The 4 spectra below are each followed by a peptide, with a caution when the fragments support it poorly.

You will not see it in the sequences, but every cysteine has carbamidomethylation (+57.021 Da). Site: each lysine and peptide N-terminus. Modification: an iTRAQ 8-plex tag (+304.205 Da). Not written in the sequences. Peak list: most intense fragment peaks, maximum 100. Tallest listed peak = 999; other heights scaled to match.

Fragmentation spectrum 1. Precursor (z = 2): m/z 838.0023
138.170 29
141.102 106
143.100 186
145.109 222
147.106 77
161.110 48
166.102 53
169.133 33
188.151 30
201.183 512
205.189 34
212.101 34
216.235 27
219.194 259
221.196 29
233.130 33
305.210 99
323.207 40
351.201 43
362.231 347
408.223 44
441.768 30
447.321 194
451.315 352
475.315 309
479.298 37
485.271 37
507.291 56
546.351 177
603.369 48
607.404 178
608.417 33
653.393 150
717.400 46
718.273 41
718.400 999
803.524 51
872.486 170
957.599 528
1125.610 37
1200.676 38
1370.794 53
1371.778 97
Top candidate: GLAGDPGPVGVK
Confidence: 0.99
Intensity explained: 60%
Fragment annotation: 305.210 whole tag, 351.201 int(PGPV), 362.231 b1, 408.223 int(PGPVG), 447.321 a2, 451.315 y1, 475.315 b2, 479.298 y7^2+, 507.291 int(PGPVGV), 546.351 b3, 603.369 b4, 607.404 y3, 718.400 b5, 803.524 y5, 957.599 y7, 1125.610 b10, 1200.676 y10

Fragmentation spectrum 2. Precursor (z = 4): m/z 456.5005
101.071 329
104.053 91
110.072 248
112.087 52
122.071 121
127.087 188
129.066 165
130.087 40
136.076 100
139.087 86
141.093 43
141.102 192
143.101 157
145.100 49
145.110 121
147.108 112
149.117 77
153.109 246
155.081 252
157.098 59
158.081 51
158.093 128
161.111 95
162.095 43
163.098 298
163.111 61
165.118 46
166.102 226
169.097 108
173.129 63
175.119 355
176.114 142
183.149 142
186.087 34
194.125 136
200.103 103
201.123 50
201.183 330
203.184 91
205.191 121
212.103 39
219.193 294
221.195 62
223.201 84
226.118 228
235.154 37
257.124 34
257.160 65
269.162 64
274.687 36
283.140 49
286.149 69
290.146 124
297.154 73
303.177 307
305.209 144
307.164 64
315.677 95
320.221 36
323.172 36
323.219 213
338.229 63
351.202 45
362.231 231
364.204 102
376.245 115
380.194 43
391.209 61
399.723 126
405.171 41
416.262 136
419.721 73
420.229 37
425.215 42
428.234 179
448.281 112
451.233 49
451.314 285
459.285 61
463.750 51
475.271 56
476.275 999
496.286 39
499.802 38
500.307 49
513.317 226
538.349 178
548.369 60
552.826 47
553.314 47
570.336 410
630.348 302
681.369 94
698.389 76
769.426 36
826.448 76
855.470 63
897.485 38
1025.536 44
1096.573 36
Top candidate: GNPGPAGAAGAQGPIGAR
Confidence: 0.99
Intensity explained: 41%
Fragment annotation: 101.071 immonium Q, 112.087 immonium R-NH3, 158.093 y1-NH3, 175.119 y1, 200.103 int(AGA), 226.118 int(GPA), 257.124 int(GAQ), 257.160 y5^2+, 283.140 int(QGP), 286.149 y3-NH3, 297.154 int(PAGA), 303.177 y3, 305.209 whole tag, 323.172 int(PGPA), 362.231 b1, 380.194 int(PGPAG), 416.262 y4, 425.215 int(PAGAAG), 448.281 a2, 476.275 b2, 496.286 y5-NH3, 513.317 y5, 553.314 y6-NH3, 570.336 y6, 630.348 b4, 681.369 y7-NH3, 698.389 y7, 769.426 y8, 826.448 y9, 855.470 b7, 897.485 y10, 1025.536 y12, 1096.573 y13

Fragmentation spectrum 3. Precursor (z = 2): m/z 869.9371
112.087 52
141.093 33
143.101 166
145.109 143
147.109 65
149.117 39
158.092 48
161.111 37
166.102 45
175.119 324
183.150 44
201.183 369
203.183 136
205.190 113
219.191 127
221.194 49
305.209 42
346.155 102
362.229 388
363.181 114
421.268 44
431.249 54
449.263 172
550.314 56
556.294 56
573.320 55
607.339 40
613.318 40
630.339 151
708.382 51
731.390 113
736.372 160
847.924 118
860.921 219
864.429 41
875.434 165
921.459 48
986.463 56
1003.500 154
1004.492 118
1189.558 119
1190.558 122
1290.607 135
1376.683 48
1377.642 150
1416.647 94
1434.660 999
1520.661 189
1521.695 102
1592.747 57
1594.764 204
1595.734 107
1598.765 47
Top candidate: GSTGEQGSTGPLGMR
Confidence: 0.99
Intensity explained: 49%
Fragment annotation: 112.087 immonium R-NH3, 158.092 y1-NH3, 175.119 y1, 346.155 y3-NH3, 362.229 b1, 363.181 y3, 421.268 a2, 431.249 b2-H2O, 449.263 b2, 550.314 b3, 556.294 y5-NH3, 573.320 y5, 607.339 b4, 613.318 y6-NH3, 630.339 y6, 708.382 a5, 731.390 y7, 736.372 b5, 860.921 prec-H2O^2+, 864.429 b6, 875.434 y9, 921.459 b7, 986.463 y10-NH3, 1003.500 y10, 1189.558 y12, 1190.558 y12 isotope, 1290.607 y13, 1376.683 b12, 1377.642 y14

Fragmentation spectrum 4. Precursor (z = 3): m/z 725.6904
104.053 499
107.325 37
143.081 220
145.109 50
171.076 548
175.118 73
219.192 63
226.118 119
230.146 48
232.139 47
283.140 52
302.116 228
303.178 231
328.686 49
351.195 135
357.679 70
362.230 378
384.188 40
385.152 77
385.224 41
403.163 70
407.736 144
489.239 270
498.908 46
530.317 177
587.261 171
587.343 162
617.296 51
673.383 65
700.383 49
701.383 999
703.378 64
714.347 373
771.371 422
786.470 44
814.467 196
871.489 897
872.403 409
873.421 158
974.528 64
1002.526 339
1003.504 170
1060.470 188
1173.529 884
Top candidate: GPAGNIGMPGM[Oxidation]TGPQGEAGR
Confidence: 0.65
Lower-ranked matches: GPAGNIGMP[Oxidation]GMTGPQGEAGR [0.35]
The site of the modification is ambiguous.
Fragment annotation for the leading candidate: 104.053 immonium M, 175.118 y1, 226.118 int(PQ), 232.139 y2, 283.140 int(GPQ), 302.116 int(PGM[Oxidation]), 303.178 y3, 357.679 y7^2+, 362.230 b1, 384.188 int(TGPQ), 403.163 int(PGM[Oxidation]T), 489.239 y5, 530.317 b3, 587.261 y12^2+, 587.343 b4, 617.296 y6, 701.383 b5, 714.347 y7, 771.371 y8, 786.470 a6, 814.467 b6, 871.489 b7, 872.403 y9, 974.528 a8, 1002.526 b8, 1173.529 y12

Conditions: The digesting enzyme was trypsin. The experiment used Q Exactive as its mass spectrometer.